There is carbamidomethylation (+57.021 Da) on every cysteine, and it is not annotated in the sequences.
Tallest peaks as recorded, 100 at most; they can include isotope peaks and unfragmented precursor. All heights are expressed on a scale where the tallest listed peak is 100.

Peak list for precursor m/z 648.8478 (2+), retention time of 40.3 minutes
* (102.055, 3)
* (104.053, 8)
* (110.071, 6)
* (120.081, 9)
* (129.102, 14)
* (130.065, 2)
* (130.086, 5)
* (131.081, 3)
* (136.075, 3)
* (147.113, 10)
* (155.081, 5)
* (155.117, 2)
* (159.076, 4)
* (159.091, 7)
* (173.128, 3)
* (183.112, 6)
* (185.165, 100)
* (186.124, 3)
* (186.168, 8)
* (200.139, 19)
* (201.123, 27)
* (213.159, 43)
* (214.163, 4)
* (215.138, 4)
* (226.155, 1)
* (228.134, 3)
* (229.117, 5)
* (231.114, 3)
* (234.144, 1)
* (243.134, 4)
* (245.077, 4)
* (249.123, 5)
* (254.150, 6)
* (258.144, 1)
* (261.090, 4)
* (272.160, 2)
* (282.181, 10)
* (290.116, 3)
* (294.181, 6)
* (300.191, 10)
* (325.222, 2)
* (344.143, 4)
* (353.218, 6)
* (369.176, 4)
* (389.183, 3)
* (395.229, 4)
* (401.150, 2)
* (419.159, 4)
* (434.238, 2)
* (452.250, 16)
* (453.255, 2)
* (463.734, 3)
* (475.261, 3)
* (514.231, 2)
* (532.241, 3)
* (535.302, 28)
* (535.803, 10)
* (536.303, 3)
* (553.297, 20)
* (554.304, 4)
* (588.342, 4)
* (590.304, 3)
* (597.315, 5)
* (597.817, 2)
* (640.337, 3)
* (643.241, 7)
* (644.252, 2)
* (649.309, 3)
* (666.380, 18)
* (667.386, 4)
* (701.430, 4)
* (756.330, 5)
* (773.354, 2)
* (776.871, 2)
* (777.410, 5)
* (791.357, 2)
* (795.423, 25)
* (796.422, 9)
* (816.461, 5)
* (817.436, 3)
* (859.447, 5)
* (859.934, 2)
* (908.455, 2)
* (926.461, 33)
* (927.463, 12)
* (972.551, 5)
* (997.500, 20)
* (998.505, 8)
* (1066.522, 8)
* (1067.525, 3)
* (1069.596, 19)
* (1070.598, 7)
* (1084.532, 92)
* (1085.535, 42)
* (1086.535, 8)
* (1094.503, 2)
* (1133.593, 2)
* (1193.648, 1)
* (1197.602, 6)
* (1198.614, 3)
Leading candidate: VLSAMELTGTFK
Confidence in the match: secure, 99%
Modifications: none | Molecular formula: C58H97N13O18S | Monoisotopic mass: 1295.6795 Da | Mass error: +1.2 ppm | Share of listed intensity explained: 74% | Backbone bonds with an ion: 10 of 11 | Source protein: Very long-chain fatty acid transport protein (NEZAVI_LOCUS2206, A0A9P0H355) | Location: 576-587 | Order taken from the database: V1-L2
Fragment assignments: 147.113 y1 | 294.181 y2 | 395.229 y3 | 452.250 y4 | 553.297 y5 | 666.380 y6 | 795.423 y7 | 926.461 y8 | 463.734 y8²⁺ | 997.500 y9 | 1084.532 y10 | 213.159 b2 | 300.191 b3 | 129.102 y1-H2O | 130.086 y1-NH3 | 434.238 y4-H2O | 777.410 y7-H2O | 908.455 y8-H2O | 1066.522 y10-H2O | 590.304 y11-H2O²⁺ | 282.181 b3-H2O | 353.218 b4-H2O | 185.165 a2 | 640.337 prec-NH3²⁺ | 131.081 internal SA-CO | 159.076 internal SA | 173.128 internal LS-CO | 183.112 internal LS-H2O | 201.123 internal LS | 215.138 internal LT | 231.114 internal TF-H2O | 243.134 internal EL | 249.123 internal TF | 254.150 internal LSA-H2O | 261.090 internal ME | 272.160 internal LSA | 290.116 internal SAM | 419.159 internal SAME | 102.055 immonium E | 104.053 immonium M | 120.081 immonium F | 186.168 a2 isotope | 214.163 b2 isotope | 453.255 y4 isotope | 554.304 y5 isotope | 667.386 y6 isotope | 796.422 y7 isotope | 927.463 y8 isotope | 998.505 y9 isotope | 1067.525 y10-H2O isotope | 1085.535 y10 isotope | 1086.535 y10 2nd isotope
Probable second peptide in the scan: NIPGVDLINVSR [z=2] - 228.134 b2 | 475.261 y4 | 588.342 y5 | 701.430 y6 | 816.461 y7 | 972.551 y9 | 1069.596 y10

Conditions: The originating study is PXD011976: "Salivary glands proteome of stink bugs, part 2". Organism(s): Nezara viridula. Sample details: material: salivary glands; sex and stage: mature female; extract: soluble protein extract, trypsin digest. The digestion used trypsin. Recorded on Q Exactive Plus.